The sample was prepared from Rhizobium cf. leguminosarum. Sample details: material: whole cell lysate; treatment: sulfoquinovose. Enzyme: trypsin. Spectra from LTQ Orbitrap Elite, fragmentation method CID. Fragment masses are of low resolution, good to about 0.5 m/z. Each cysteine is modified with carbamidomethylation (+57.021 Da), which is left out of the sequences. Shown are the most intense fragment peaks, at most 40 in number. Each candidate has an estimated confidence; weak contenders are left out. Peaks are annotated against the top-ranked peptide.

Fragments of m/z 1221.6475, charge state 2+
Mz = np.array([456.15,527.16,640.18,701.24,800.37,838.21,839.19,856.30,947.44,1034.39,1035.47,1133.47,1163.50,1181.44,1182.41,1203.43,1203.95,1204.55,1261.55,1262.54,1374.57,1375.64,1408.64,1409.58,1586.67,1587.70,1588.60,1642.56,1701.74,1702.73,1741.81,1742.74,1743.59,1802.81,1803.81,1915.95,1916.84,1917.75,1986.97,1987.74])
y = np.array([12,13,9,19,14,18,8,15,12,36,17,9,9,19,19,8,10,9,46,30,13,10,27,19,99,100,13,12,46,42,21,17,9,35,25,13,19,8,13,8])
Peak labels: 456.15 y4, 701.24 y7, 800.37 y8, 947.44 y9, 1034.39 y10, 1133.47 y11, 1204.55 y12, 1261.55 y13, 1374.57 y14, 1586.67 y16, 1701.74 y17, 1802.81 y18, 1915.95 y19, 527.16 b6, 640.18 b7, 856.30 b9, 1181.44 b12, 1408.64 b15, 1642.56 b17, 1741.81 b18, 1986.97 b21, 838.21 b9-H2O, 1163.50 b12-H2O, 839.19 b9-H2O isotope, 1035.47 y10 isotope, 1262.54 y13 isotope, 1375.64 y14 isotope, 1409.58 b15 isotope, 1587.70 y16 isotope, 1702.73 y17 isotope, 1742.74 b18 isotope, 1803.81 y18 isotope, 1916.84 y19 isotope
Putative IDs:
* GAVDAILTDPDIGAVSFVGSTPIAR (prob. 99%)
Modifications: none | Chemical formula: C108H176N28O36 | Calculated mass: 2441.2802 Da | Cleavages seen: 13 of 24 | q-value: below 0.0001 | Observed mass: 2441.280 Da | Residues whose order the peaks leave open: G1-I6, P10-D11, G19-T21, P22-R25